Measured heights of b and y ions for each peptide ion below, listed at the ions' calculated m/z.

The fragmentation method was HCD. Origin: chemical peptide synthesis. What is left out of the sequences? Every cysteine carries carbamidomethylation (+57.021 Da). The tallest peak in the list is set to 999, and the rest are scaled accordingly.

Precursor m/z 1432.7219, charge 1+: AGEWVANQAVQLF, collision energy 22
407.229; 30 = y3 | 543.256; 80 = b5 | 614.293; 50 = b6 | 705.393; 50 = y6 | 728.336; 70 = b7 | 819.436; 120 = y7 | 856.395; 240 = b8 | 890.473; 120 = y8 | 927.432; 470 = b9 | 989.541; 40 = y9
1026.500; 859 = b10 | 1154.559; 619 = b11 | 1175.621; 30 = y10 | 1267.643; 999 = b12

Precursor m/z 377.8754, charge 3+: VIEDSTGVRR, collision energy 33
175.119; 619 = y1 | 213.160; 70 = b2 | 244.159; 40 = y4(2+) | 294.682; 90 = y5(2+) | 331.220; 40 = y2 | 338.198; 969 = y6(2+) | 395.712; 360 = y7(2+) | 460.233; 999 = y8(2+) | 487.310; 60 = y4 | 516.775; 480 = y9(2+)
588.358; 30 = y5 | 675.390; 50 = y6 | 790.417; 50 = y7 | 919.459; 20 = y8

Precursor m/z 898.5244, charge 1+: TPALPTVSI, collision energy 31
199.108; 250 = b2 | 219.134; 60 = y2 | 270.145; 789 = b3 | 318.202; 90 = y3 | 383.229; 460 = b4 | 419.250; 50 = y4 | 480.282; 70 = b5 | 516.303; 999 = y5 | 581.329; 80 = b6 | 629.387; 90 = y6
680.398; 160 = b7 | 767.430; 40 = b8 | 797.477; 40 = y8

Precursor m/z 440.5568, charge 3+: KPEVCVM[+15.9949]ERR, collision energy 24
166.114; 80 = y2(2+) | 175.119; 20 = y1 | 226.155; 30 = b2 | 331.220; 20 = y2 | 433.702; 10 = y6(2+) | 483.236; 60 = y7(2+) | 547.758; 120 = y8(2+) | 596.284; 999 = y9(2+) | 989.443; 10 = b8